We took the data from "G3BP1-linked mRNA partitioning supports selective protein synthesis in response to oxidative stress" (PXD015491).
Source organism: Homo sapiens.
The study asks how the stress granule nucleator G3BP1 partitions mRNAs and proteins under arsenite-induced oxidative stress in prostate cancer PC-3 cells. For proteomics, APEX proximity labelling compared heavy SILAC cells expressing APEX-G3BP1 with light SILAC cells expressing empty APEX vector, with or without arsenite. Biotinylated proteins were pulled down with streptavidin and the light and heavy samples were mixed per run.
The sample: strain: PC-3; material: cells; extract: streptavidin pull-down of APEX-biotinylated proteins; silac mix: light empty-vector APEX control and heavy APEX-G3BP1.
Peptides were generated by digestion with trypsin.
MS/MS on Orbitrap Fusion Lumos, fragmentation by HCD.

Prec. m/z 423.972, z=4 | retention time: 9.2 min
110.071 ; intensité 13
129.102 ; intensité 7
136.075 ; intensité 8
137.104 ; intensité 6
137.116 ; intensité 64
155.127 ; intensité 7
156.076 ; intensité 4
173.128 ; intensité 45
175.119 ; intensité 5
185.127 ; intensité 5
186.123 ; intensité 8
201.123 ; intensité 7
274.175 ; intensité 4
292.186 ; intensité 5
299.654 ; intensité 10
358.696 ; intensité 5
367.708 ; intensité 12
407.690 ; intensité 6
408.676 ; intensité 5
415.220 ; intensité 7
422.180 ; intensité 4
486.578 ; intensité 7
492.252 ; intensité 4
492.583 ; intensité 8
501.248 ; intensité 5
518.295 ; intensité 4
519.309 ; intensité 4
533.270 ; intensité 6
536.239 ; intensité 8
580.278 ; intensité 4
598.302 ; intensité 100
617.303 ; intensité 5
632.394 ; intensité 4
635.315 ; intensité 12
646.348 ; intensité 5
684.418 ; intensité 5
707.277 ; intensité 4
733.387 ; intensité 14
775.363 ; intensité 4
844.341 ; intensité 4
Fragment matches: y1 = 155.127; y2 = 292.186; y4 = 519.309; y5 = 632.394; b2 = 201.123; y1-H2O = 137.116; y2-H2O = 274.175; a2 = 173.128; H immonium = 110.071
Top candidate: TVQGSGHQEHINIHK[Label:13C(6)15N(2)], probability 0.90
PTMs: a heavy SILAC label on K15
Theoretical neutral mass: 1691.8583 Da
Share of listed intensity explained: 34%
Backbone bonds with an ion: 5 of 14
Protein match: Src substrate cortactin (CTTN, Q14247)
Position in protein: 43-57
Order taken from the database: T1-V2, Q3-H10, N12-I13